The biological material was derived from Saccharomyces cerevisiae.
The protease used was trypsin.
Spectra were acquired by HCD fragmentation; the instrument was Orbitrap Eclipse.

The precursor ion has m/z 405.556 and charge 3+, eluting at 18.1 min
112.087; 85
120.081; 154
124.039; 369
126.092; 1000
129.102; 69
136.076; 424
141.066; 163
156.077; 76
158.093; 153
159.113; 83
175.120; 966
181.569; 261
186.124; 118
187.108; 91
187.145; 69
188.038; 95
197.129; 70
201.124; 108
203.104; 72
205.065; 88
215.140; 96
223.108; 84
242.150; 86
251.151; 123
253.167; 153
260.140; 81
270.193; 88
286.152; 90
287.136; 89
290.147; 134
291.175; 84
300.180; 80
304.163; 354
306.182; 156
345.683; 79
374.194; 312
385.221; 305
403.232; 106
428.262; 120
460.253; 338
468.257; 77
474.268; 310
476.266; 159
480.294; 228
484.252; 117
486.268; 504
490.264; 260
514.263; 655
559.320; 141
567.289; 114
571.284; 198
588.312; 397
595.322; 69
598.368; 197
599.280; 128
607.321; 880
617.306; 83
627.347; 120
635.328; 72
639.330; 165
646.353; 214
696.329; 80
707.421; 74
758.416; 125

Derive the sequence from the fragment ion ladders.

The precursor is at m/z 405.556, its charge is 3+, and its neutral mass is 1213.646 Da.

y series, C-terminal end first, starting from the mass of water plus a proton (19.018):
y1 175.120: +156.102 = R
y2 304.163: +129.043 = E
y ion 474.268: +170.105 = possibly A + V, or G + L/I
y ion 588.312: +114.044 = N
MH+ exceeds the last y ion by 626.34, corresponding to an unread stretch

We read the b series from the N-terminus, starting from a proton (1.007):
b2 270.193: +269.186 = possibly L/I + R
b3 385.221: +115.028 = D
b4 514.263: +129.042 = E
b5 627.347: +113.084 = L/I

The steps fix {269.186}DELN{170.105}ER, where a mass stands for residues that they leave open. Each L may be isoleucine.

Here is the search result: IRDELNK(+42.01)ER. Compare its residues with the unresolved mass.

269.186: IR, 269.185 by calculation
170.105: K(+42.01), 170.106 by calculation
Peptide mass: 1213.641 Da (calculated).

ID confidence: 0.99
What each peak is: 112.09 -> imm(R-NH3), 126.09 -> imm(K(ac)-NH3), 158.09 -> y1-NH3, 175.12 -> y1, 253.17 -> b2-NH3, 270.19 -> b2, 286.15 -> y2-H2O, 287.14 -> y2-NH3, 304.16 -> y2, 385.22 -> b3, 474.27 -> y3, 486.27 -> a4, 514.26 -> b4, 571.28 -> y4-NH3, 588.31 -> y4, 627.35 -> b5